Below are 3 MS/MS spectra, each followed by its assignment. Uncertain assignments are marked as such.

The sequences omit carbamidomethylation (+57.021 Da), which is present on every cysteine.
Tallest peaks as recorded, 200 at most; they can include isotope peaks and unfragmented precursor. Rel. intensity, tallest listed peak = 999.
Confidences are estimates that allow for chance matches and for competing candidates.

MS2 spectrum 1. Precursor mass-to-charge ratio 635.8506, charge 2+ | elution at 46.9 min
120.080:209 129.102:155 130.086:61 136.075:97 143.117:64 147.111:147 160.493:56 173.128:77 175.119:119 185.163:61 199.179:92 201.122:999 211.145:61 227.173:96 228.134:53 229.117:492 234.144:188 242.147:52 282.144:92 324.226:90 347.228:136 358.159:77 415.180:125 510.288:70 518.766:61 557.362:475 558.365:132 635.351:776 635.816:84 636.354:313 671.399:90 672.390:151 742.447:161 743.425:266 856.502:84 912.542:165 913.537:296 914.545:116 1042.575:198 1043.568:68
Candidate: DLEGLAN[Deamidated]PIISK
Confidence: very high, 98%
Peaks accounted for: 147.111 [y1], 234.144 [y2], 347.228 [y3], 557.362 [y5], 672.390 [y6], 743.425 [y7], 856.502 [y8], 913.537 [y9], 1042.575 [y10], 229.117 [b2], 358.159 [b3], 415.180 [b4], 129.102 [y1-18], 130.086 [y1-17], 201.122 [a2], 199.179 [II-28 internal], 211.145 [PI internal], 227.173 [II internal], 242.147 [GLA internal], 324.226 [PII internal], 558.365 [y5 iso1], 914.545 [y9 iso1]

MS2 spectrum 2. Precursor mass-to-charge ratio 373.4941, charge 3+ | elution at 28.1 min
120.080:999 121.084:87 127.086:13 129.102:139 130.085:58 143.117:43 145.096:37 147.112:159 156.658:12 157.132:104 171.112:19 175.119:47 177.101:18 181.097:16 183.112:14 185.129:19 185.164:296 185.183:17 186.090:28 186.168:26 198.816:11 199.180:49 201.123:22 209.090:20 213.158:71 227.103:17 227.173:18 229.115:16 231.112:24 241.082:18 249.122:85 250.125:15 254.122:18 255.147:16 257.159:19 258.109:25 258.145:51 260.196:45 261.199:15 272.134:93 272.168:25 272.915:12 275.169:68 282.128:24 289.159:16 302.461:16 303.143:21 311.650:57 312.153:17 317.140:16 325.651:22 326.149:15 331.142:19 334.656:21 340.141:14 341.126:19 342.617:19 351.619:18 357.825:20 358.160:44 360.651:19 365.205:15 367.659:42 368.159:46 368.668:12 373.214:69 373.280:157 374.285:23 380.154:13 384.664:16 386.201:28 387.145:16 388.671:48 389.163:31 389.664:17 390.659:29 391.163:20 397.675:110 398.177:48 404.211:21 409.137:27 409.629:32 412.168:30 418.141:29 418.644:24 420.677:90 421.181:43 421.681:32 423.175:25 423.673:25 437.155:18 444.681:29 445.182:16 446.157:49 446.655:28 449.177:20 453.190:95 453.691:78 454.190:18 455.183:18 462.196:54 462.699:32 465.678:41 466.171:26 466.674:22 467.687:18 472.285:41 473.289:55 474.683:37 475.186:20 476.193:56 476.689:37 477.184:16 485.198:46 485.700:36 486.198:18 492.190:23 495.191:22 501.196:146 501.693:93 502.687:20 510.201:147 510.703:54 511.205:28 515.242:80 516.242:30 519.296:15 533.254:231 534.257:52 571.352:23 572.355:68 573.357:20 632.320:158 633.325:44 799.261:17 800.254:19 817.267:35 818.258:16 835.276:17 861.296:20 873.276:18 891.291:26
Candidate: none found

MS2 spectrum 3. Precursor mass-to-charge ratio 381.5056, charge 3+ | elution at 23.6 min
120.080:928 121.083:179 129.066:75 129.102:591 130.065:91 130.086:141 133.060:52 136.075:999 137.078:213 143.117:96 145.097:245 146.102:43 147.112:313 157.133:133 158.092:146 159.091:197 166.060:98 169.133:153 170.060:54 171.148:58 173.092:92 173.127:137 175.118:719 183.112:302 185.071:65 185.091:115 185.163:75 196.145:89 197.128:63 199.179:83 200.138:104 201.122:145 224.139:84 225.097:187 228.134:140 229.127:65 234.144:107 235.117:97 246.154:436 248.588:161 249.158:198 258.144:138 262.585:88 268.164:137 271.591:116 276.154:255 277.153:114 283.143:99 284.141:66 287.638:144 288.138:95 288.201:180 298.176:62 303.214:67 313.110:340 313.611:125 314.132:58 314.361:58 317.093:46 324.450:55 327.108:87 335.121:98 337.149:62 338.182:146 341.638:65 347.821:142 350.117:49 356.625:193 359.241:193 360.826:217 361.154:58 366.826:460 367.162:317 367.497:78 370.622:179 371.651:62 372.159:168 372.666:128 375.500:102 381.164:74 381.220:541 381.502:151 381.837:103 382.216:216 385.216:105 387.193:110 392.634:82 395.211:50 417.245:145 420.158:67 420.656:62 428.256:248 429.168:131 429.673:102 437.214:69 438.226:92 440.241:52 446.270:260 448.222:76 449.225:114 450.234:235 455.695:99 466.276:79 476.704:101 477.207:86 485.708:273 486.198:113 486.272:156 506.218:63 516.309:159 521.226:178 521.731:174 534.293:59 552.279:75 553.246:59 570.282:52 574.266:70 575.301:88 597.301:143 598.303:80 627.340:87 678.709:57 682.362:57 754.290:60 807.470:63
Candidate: TALDEESIAR + a calcium ion in place of two protons (+37.947 Da) (site open)
Confidence: high, 90%
Peaks accounted for: 175.118 [y1], 246.154 [y2], 359.241 [y3], 446.270 [y4], 371.651 [y6(2+)], 429.168 [y7(2+)], 485.708 [y8(2+)], 521.226 [y9(2+)], 347.821 [y9(3+)], 173.092 [b2], 158.092 [y1-17], 229.127 [y2-17], 428.256 [y4-18], 420.158 [y7-18(2+)], 476.704 [y8-18(2+)], 268.164 [b3-18], 145.097 [a2], 375.500 [precursor-18(3+)], 381.502 [precursor(3+)], 146.102 [a2 iso1], 381.837 [precursor(3+) iso1], 420.656 [y7-18(2+) iso1], 429.673 [y7(2+) iso1], 477.207 [y8-18(2+) iso1], 521.731 [y9(2+) iso1]

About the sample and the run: Species of origin: Caenorhabditis elegans. Immunoprecipitation-mass spectrometry was used to identify protein components of PGL granules in heat-stressed Caenorhabditis elegans embryos. GFP::PGL-3 was pulled down with GFP-Trap beads from extracts of embryos grown at 26 °C and compared with a GFP-only control pull-down. For digestion, trypsin was used. Spectra from Orbitrap Exploris 480, fragmentation method HCD.